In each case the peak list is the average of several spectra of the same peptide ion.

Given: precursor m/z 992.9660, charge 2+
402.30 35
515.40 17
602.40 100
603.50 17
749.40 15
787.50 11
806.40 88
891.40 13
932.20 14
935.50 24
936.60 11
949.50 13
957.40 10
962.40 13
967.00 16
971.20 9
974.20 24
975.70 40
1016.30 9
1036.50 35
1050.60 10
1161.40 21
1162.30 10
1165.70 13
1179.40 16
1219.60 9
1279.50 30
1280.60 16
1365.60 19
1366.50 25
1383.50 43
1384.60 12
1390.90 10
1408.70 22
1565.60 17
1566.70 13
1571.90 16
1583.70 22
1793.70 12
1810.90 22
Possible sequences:
- GELNYENETEGFSINIR [0.99]
Mods: none; Formula: C85H129N23O32; Calculated mass: 1983.9174 Da; Explained intensity: 79%; Cleavages seen: 12 of 16; Protein: Probable ubiquitin fusion degradation protein C12B10.01c (SPAC12B10.01c, Q10435); Position in protein: 1138-1154; Protein's organism: Schizosaccharomyces pombe; Order taken from the database: G1-N4, N15-I16
Interpreted peaks:
ion	m/z
y5	602.40
y7	806.40
b12	1383.50
y3	402.30
y9	1036.50
y11	1279.50
b12-NH3	1366.50
y8	935.50
y12	1408.70
b14	1583.70
b16	1810.90
b10-H2O	1161.40
b12-H2O	1365.60
y4	515.40
y5 13C	603.50
b14-H2O	1565.60
y11 13C	1280.60
b10	1179.40
y13	1571.90
y6	749.40
y10	1165.70
b8	949.50
b12 13C	1384.60
b16-NH3	1793.70
y8 13C	936.60
b10-H2O 13C	1162.30
b9	1050.60
b11-NH3	1219.60

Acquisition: Source species: Schizosaccharomyces pombe. Dissociation method: CID. Low-resolution MS/MS; allow 0.5 m/z on fragment masses.